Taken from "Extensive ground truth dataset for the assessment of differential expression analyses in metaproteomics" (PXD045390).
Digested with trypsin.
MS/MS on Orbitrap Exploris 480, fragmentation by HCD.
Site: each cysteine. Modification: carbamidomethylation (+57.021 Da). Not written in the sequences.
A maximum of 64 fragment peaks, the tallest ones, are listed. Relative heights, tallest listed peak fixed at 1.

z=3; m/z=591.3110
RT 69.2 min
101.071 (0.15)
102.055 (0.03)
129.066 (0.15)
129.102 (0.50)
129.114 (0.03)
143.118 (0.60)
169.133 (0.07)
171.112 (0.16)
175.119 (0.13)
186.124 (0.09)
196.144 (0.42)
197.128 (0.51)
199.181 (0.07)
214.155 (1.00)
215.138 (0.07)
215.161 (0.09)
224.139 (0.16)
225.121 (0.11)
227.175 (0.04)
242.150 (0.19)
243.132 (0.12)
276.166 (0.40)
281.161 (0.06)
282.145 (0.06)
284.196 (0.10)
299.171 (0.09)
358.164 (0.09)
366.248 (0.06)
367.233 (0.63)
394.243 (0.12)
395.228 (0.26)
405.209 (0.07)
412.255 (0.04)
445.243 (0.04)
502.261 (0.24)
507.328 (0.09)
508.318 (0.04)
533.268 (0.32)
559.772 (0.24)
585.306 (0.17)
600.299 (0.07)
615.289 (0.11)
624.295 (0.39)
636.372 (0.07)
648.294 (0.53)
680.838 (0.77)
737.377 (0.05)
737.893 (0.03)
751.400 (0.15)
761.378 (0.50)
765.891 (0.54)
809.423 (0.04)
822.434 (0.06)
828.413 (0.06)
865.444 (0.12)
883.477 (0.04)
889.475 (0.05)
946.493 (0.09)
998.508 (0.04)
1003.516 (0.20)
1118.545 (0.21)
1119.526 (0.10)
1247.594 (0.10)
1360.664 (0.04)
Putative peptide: QIGILEDGGKIDQETR (confidence 0.99)
Modified residues: none
Calculated mass: 1770.9112 Da
Explained intensity: 76%
Bonds covered: 15 of 15
Measured neutral mass: 1770.911 Da
Residues whose order the peaks leave open: none
Explained peaks:
mz,ion
175.119,y1
276.166,y2
405.209,y3
533.268,y4
648.294,y5
761.378,y6
889.475,y7
445.243,y7 2+
946.493,y8
1003.516,y9
502.261,y9 2+
1118.545,y10
559.772,y10 2+
1247.594,y11
624.295,y11 2+
1360.664,y12
680.838,y12 2+
737.377,y13 2+
765.891,y14 2+
822.434,y15 2+
242.150,b2
299.171,b3
412.255,b4
615.289,y11-H2O 2+
224.139,b2-H2O
225.121,b2-NH3
281.161,b3-H2O
282.145,b3-NH3
394.243,b4-H2O
395.228,b4-NH3
507.328,b5-H2O
636.372,b6-H2O
751.400,b7-H2O
865.444,b9-H2O
101.071,a1
214.155,a2
585.306,parent-H2O 3+
143.118,internal-IG-CO
171.112,internal-IG
186.124,internal-GK
199.181,internal-IL-CO
215.138,internal-LE-CO
227.175,internal-IL
243.132,internal-LE
284.196,internal-IGI
102.055,immonium E
129.114,immonium R